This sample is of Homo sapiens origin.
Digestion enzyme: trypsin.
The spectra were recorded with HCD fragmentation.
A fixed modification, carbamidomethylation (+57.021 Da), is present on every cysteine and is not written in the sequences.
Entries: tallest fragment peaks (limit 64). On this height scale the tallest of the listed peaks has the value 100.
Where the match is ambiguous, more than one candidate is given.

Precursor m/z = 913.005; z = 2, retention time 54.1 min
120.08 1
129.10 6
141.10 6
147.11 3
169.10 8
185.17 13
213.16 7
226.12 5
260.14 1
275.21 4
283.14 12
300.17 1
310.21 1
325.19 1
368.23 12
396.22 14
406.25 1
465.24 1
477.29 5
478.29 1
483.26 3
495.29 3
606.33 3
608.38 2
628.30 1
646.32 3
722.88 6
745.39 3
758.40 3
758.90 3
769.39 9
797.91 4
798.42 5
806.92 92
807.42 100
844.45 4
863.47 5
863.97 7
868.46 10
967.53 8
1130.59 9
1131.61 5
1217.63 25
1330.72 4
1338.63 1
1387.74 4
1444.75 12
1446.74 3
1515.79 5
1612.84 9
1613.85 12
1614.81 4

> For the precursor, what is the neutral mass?
Take the m/z, subtract 1.00728, multiply what remains by 2, and you get 1823.995 Da.

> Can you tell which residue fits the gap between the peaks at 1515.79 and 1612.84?
Gap of 97.05 observed, consistent with residue mass 97.05 for proline (P).

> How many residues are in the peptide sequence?
Number of residues: 17.

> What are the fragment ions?
147.11 → y1 +K
275.21 → y2 +K
406.25 → y3 +M
477.29 → y4 +A
606.33 → y5 +E
769.39 → y6 +Y
868.46 → y7 +V
967.53 → y8 +V
1130.59 → y9 +Y
1217.63 → y10 +S
1387.74 → y12 +GI
1444.75 → y13 +G
722.88 → y13 2+
1515.79 → y14 +A
758.40 → y14 2+
1612.84 → y15 +P
806.92 → y15 2+
863.47 → y16 2+ +L
213.16 → b2 +VL
310.21 → b3 +P
495.29 → b6 +AGG
608.38 → b7 +I
129.10 → y1-H2O
797.91 → y15-H2O 2+
185.17 → a2
141.10 → int PA-CO
169.10 → int PA
226.12 → int PAG
260.14 → int MK
283.14 → int PAGG
396.22 → int PAGGI
483.26 → int PAGGIS
758.90 → y14 2+ 13C
798.42 → y15-H2O 2+ 13C
807.42 → y15 2+ 13C
863.97 → y16 2+ 13C
1613.85 → y15 13C

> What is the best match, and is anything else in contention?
{"VLPAGGISYVVYEAMKK": 0.99}

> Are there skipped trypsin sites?
Count: 1. Location: after K16.